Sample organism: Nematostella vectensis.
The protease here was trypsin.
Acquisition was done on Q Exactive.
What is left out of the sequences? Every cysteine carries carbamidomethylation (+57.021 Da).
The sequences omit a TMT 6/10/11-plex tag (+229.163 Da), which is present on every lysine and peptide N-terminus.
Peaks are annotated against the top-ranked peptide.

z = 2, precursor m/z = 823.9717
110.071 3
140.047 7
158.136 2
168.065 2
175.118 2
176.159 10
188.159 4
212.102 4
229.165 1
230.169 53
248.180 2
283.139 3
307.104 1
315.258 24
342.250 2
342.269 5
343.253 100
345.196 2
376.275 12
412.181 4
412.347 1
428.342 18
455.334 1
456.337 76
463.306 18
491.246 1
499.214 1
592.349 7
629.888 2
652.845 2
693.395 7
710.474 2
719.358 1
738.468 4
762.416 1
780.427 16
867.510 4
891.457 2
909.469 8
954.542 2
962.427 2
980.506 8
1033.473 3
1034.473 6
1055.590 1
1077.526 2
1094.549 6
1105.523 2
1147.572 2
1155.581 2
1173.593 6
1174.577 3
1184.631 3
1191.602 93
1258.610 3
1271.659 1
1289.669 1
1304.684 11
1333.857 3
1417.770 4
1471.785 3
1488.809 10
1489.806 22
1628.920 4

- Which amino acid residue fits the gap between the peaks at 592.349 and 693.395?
  The gap amounts to 101.046; the matching residue is threonine (T) at residue mass 101.048.

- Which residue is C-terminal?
  Residue: lysine (K).

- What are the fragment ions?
    376.275 y1 +K
  463.306 y2 +S
  592.349 y3 +E
  693.395 y4 +T
  780.427 y5 +S
  909.469 y6 +Q[Deamidated]
  980.506 y7 +A
  1094.549 y8 +N
  1191.602 y9 +P
  1304.684 y10 +I
  652.845 y10^2+
  343.253 b1 +L
  456.337 b2 +I
  738.468 b5 +PNA
  867.510 b6 +Q[Deamidated]
  954.542 b7 +S
  1055.590 b8 +T
  1184.631 b9 +E
  1271.659 b10 +S
  762.416 y5-18
  891.457 y6-18
  1077.526 y8-17
  1173.593 y9-18
  1174.577 y9-17
  315.258 a1
  428.342 a2
  710.474 a5
  212.102 internal PN
  283.139 internal PNA
  412.181 internal PNAQ[Deamidated]
  499.214 internal PNAQ[Deamidated]S
  230.169 intact tag

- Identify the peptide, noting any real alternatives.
  LIPNAQ[Deamidated]STESK (prob. 99%)

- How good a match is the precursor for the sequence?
  Taking 823.9719 as the calculated m/z, the error equals -0.2 ppm.

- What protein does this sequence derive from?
  14-3-3 domain-containing protein (NEMVEDRAFT_v1g184113, A7S0E0), residues 106 to 116.